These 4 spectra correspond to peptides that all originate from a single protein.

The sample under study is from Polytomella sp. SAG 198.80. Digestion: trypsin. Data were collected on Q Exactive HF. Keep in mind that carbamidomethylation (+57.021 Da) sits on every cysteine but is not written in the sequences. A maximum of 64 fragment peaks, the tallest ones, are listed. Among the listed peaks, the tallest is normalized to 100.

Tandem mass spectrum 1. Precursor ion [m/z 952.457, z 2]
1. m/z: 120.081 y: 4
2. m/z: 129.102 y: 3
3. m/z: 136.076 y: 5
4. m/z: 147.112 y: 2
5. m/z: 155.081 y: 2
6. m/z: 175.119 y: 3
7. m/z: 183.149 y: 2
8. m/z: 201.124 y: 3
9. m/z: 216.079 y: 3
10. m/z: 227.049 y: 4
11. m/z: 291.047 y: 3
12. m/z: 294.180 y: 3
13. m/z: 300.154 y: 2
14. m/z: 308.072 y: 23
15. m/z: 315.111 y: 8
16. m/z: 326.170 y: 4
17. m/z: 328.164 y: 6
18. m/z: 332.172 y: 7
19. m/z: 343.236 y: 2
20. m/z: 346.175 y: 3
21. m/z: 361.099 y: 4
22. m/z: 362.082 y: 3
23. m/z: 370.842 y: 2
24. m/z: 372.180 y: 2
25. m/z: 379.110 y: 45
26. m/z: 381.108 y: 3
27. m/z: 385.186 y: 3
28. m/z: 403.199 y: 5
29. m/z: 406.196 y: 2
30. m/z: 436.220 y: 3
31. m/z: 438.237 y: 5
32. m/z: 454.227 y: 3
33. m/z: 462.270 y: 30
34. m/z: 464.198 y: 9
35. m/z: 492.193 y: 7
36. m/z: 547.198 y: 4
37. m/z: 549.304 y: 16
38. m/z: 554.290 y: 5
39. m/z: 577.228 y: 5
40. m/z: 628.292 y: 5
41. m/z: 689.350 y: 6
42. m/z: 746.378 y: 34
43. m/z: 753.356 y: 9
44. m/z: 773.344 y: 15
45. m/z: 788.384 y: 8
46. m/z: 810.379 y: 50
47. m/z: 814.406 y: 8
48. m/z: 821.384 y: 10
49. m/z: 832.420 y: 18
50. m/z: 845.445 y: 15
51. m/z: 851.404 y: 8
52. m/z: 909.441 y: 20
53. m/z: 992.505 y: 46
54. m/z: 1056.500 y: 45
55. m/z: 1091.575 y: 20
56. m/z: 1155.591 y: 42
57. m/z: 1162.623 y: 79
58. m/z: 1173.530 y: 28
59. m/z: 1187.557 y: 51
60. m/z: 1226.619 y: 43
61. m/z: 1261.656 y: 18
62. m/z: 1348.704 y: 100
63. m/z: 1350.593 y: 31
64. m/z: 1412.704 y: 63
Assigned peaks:
147.112  y1
294.180  y2
462.270  y4
549.304  y5
753.356  y7
810.379  y8
909.441  y9
1155.591  y11
1226.619  y12
308.072  b2
379.110  b3
492.193  b4
129.102  y1-18
746.378  y8-64
845.445  y9-64
1162.623  y12-64
315.111  b3-64
361.099  b3-18
464.198  a4
403.199  internal SPAF
120.081  immonium F
Rank 1: CM[Oxidation]AISVAVFVGGM[Oxidation]SPAFK, almost certain

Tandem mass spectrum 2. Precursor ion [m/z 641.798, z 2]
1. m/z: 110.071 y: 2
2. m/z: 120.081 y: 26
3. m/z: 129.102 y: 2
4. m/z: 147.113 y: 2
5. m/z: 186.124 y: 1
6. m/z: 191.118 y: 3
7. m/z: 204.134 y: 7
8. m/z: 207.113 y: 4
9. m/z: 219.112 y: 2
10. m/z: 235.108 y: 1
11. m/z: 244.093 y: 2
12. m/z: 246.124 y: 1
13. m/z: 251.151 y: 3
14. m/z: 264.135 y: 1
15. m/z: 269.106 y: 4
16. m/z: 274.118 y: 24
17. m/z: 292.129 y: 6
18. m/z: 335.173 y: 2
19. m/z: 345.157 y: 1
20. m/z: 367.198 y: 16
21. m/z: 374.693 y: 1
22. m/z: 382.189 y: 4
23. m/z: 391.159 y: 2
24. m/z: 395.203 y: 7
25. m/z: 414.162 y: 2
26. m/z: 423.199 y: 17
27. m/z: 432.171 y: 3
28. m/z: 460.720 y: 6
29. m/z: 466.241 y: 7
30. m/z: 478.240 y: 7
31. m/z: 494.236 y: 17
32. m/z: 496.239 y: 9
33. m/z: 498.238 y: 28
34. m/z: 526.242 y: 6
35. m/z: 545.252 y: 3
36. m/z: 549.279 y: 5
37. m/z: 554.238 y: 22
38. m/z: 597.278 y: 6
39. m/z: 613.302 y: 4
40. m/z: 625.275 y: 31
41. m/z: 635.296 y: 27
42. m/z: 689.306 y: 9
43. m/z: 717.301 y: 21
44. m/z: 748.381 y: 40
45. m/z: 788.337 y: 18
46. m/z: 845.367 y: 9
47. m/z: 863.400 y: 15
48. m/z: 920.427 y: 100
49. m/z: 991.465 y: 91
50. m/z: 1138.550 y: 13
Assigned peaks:
147.113  y1
204.134  y2
367.198  y3
498.238  y4
635.296  y5
748.381  y6
374.693  y6^2
863.400  y7
920.427  y8
460.720  y8^2
991.465  y9
496.239  y9^2
292.129  b3
129.102  y1-18
186.124  y2-18
423.199  y7-18^2
274.118  b3-18
345.157  b4-18
264.135  a3
191.118  internal FA-28
207.113  internal SF-28
219.112  internal FA
235.108  internal SF
244.093  internal AGD
251.151  internal LH
269.106  internal HM
382.189  internal LHM
391.159  internal FAGD
432.171  internal HMY
545.252  internal LHMY
110.071  immonium H
120.081  immonium F
Rank 1: GSFAGDLHMYGK, almost certain

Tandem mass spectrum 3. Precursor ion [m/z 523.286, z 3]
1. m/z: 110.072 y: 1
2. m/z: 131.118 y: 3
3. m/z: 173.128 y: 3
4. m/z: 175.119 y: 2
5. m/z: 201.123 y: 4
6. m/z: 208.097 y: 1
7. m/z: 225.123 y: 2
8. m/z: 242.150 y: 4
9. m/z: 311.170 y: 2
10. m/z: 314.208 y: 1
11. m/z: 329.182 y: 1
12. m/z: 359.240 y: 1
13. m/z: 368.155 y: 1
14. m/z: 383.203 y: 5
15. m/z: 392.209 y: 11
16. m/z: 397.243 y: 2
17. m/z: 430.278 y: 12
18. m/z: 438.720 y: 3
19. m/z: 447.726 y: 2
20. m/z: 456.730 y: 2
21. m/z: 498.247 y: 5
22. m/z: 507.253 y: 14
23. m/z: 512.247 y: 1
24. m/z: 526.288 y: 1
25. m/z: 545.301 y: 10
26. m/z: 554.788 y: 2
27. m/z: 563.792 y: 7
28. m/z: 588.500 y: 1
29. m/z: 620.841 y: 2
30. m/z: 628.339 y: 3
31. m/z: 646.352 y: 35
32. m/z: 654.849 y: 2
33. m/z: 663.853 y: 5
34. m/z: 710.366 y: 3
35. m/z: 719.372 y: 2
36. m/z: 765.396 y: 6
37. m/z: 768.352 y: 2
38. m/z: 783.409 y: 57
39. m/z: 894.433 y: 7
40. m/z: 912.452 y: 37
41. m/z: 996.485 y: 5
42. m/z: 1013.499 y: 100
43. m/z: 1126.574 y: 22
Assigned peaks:
175.119  y1
359.240  y3
430.278  y4
545.301  y5
646.352  y6
783.409  y7
392.209  y7^2
912.452  y8
456.730  y8^2
1013.499  y9
507.253  y9^2
1126.574  y10
563.792  y10^2
663.853  y12^2
242.150  b2
329.182  b3
628.339  y6-18
765.396  y7-18
383.203  y7-18^2
894.433  y8-18
447.726  y8-18^2
498.247  y9-18^2
554.788  y10-18^2
654.849  y12-18^2
719.372  y13-17^2
225.123  b2-17
311.170  b3-18
173.128  internal SL-28
201.123  internal SL
314.208  internal SLI
368.155  internal TEH
110.072  immonium H
Rank 1: LQSLITEHTDAIAR, almost certain

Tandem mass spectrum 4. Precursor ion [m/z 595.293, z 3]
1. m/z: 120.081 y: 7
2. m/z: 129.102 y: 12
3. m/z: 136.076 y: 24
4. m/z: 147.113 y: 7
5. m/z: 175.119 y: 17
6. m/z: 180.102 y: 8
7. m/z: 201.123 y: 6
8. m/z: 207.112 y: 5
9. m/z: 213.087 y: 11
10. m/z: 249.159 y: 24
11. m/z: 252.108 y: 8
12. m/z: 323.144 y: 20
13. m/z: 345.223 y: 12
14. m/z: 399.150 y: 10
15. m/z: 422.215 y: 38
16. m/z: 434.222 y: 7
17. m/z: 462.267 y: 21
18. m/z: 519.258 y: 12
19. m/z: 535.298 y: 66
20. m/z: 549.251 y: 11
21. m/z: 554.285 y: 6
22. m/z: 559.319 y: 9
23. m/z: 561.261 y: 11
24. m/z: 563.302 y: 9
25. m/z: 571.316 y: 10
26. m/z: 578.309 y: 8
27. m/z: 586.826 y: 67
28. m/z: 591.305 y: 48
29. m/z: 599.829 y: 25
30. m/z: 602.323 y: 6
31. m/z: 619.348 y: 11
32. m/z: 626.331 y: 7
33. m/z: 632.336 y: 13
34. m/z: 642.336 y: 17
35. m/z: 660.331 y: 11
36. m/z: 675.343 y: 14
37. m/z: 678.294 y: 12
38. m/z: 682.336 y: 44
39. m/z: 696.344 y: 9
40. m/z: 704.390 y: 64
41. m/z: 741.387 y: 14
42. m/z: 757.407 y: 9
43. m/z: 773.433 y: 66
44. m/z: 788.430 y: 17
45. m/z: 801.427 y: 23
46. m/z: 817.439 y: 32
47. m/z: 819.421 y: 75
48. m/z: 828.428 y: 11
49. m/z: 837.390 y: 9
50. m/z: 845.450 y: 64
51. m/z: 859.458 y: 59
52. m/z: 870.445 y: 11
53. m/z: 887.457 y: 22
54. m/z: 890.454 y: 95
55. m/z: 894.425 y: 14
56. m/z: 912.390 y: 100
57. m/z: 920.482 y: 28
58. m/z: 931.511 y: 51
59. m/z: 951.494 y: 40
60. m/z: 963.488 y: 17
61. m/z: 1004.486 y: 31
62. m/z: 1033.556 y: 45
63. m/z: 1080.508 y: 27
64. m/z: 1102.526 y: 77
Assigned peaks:
175.119  y1
462.267  y4
591.305  y5
704.390  y6
819.421  y7
890.454  y8
1102.526  y10
252.108  b2
323.144  b3
422.215  b4
535.298  b5
682.336  b6
894.425  b8
399.150  internal PDAD
Rank 1: NHAVIM[Oxidation]PDADIESTVR, almost certain

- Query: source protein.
  methylmalonate-semialdehyde dehydrogenase (CoA acylating) (PPAR00522_LOCUS416, A0A7S0UIT6, Polytomella parva).

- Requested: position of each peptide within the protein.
  LQSLITEHTDAIAR (110-123), NHAVIMPDADIESTVR (297-312), CMAISVAVFVGGMSPAFK (326-343), GSFAGDLHMYGK (502-513).

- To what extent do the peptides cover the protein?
  They account for 60 of the protein's 574 residues (10%).